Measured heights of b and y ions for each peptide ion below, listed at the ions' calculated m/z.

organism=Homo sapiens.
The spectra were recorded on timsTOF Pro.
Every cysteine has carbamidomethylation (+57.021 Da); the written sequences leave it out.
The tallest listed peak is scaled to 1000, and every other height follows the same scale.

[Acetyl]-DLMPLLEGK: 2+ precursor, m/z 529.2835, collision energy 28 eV
333.177[593] = y(3)
446.261[553] = y(4)
499.222[382] = b(4)
559.345[1000] = y(5)
612.306[902] = b(5)
725.390[951] = b(6)

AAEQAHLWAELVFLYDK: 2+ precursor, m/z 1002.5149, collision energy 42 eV
425.203[532] = y(3)
471.220[513] = b(5)
538.287[1000] = y(4)
685.356[443] = y(5)
721.363[424] = b(7)
907.442[272] = b(8)
978.479[405] = b(9)
1466.743[297] = b(13)

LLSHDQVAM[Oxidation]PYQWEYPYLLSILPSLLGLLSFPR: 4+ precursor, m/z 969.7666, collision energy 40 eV
451.266[434] = b(4)
600.361[959] = y(11)++
619.356[705] = y(5)
713.445[606] = y(13)++
789.462[565] = y(7)
939.430[1000] = b(15)++
1199.715[541] = y(11)

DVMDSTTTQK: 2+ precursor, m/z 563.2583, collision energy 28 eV
275.171[1000] = y(2)
477.267[450] = y(4)
578.314[558] = y(5)
649.250[800] = b(6)
665.346[567] = y(6)
780.373[1000] = y(7)
911.414[525] = y(8)

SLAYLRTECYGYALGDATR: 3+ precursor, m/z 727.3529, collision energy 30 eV
201.123[1000] = b(2)
831.403[792] = b(14)++
859.914[464] = b(15)++
990.468[688] = y(17)++
1047.010[584] = y(18)++